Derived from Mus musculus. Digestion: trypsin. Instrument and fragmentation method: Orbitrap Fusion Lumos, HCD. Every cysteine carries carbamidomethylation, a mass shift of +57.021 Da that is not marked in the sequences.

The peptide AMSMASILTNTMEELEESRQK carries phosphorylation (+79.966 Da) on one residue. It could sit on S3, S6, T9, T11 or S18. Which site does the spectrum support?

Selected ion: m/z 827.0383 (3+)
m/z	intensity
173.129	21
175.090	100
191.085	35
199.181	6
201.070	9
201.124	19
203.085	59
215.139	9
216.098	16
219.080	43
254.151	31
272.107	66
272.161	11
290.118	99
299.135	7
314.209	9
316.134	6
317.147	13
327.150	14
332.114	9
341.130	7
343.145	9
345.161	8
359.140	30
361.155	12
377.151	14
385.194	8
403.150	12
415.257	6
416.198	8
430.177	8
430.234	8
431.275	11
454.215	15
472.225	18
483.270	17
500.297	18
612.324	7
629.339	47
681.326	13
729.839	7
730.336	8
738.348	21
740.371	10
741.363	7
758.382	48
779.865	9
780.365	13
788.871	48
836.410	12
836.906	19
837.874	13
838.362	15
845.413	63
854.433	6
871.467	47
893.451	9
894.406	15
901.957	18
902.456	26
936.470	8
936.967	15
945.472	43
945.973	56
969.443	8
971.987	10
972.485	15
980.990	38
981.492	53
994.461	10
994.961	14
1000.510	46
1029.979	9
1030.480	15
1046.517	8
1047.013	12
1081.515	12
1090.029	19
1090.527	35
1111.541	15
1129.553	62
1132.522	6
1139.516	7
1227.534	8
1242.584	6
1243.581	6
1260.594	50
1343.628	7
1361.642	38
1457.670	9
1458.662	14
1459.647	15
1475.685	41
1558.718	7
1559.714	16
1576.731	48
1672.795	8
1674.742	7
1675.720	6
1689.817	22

With the modification on S18 there is a fit to y7 at 969.443 and y9 at 1227.534; with it on T11 there is not. Agreement with y7 at 969.443 and y9 at 1227.534 is found for S18 but not for T9. For y14^2+ at 894.406, y7 at 969.443 and y9 at 1227.534, S18 gives a match and placement on S6 gives none. The residue carrying it is S18: AMSMASILTNTMEELEES(+79.97)RQK.

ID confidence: very strong
Peak labels: {"int(SI-28)": 173.129, "a2": 175.090, "int(MS-28)": 191.085, "int(MS-18)": 201.070, "int(SI)": 201.124, "b2": 203.085, "int(LT)": 215.139, "int(TN)": 216.098, "int(MS)": 219.080, "int(ASI-18)": 254.151, "b3-18": 272.107, "int(ASI)": 272.161, "b3": 290.118, "int(TNT-18)": 299.135, "int(SIL)": 314.209, "int(TNT)": 317.147, "int(SMAS)": 377.151, "b4-18": 403.150, "int(SILT)": 415.257, "int(LTNT)": 430.234, "y3": 431.275, "y4-98": 500.297, "y5-98": 629.339, "y11-98^2+": 681.326, "y12-98^2+": 738.348, "y6-98": 758.382, "y13-98^2+": 788.871, "y14-98^2+": 845.413, "y7-98": 871.467, "y14^2+": 894.406, "y15-98^2+": 901.957, "y15-98^2+ M+1": 902.456, "y16-98^2+": 945.472, "y16-98^2+ M+1": 945.973, "y7": 969.443, "y17-98^2+": 980.990, "y17-98^2+ M+1": 981.492, "y16^2+": 994.461, "y16^2+ M+1": 994.961, "y8-98": 1000.510, "y17^2+": 1029.979, "y17^2+ M+1": 1030.480, "y18-98^2+": 1046.517, "y18-98^2+ M+1": 1047.013, "y19-98^2+": 1090.029, "y19-98^2+ M+1": 1090.527, "y9-98": 1129.553, "y9": 1227.534, "y10-98": 1260.594, "y11-98": 1361.642, "y12-98": 1475.685, "y13-98": 1576.731, "y14-98": 1689.817}